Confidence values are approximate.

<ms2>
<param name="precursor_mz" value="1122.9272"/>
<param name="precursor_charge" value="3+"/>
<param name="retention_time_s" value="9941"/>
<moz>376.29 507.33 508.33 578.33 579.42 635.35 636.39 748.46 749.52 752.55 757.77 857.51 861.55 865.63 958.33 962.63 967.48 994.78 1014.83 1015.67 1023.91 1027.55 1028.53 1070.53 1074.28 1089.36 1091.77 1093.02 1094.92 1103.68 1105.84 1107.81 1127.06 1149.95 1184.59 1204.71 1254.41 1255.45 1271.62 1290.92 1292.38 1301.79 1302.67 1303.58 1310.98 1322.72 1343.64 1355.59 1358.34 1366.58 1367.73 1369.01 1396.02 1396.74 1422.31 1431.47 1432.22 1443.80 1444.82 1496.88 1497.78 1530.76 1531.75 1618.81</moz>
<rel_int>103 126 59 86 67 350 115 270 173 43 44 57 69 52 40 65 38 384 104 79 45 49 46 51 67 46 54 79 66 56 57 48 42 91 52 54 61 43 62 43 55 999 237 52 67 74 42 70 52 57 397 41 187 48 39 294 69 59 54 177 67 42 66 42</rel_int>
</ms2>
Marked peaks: 376.29 y1; 507.33 y2; 578.33 y3; 635.35 y4; 636.39 y4+i; 748.46 y5; 861.55 y6; 1014.83 b17-H2O^2; 1027.55 b7; 1074.28 b18^2; 1091.77 y8; 1271.62 b9; 1443.80 b11; 1444.82 b11+i; 1530.76 b12; 1618.81 y13-H2O
Proposed peptides:
- [TMT6plex]-DPPVILYDEATSSLDSITEETILGAMK[TMT6plex] (high)
Calculated mass: 3365.7570 Da
Explained intensity: 25%
Backbone bonds with an ion: 12 of 26
Precursor neutral mass: 3365.760 Da
Order taken from the database: D1-Y7, D8-E9, A10-T11, S13-T18, E20-T21

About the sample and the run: Species: Homo sapiens. The sample: fraction: 2. Digestion: trypsin. Instrument and fragmentation method: Orbitrap Fusion Lumos, CID. Fragment tolerance: 0.5 m/z.